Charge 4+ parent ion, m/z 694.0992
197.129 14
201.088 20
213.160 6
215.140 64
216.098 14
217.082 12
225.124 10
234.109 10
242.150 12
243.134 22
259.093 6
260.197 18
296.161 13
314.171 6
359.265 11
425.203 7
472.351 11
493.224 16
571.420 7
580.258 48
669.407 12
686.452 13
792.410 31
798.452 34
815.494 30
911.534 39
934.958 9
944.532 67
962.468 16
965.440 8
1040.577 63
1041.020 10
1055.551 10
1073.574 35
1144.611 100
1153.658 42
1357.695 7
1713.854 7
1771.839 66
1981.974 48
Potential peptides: {"LPGHAGSVNEVAFHPEEPIVLSGSSDK": "90%"}
PTMs: none
Formula: C122H189N33O41
Mass error: -1.5 ppm
Share of listed intensity explained: 27%
Bonds covered: 8 of 26
Organism: Danio rerio
Precursor neutral mass: 2772.368 Da
Order not shown by the fragments: L1-E10, V11-H14, P15-E17, G23-K27
Ions assigned:
ion	m/z
y5	493.224
y6	580.258
y8	792.410
y13	1357.695
b10	962.468
b17	1771.839
b18++	934.958
b19	1981.974
b20++	1041.020
internal-AGS	216.098

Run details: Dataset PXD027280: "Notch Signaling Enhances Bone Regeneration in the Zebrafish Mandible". Derived from Danio rerio. Sample details: material: regenerating mandible tissue. The sample was digested using trypsin. The spectra were recorded on Q Exactive HF. Note that fragments of known charge are reported as if singly charged.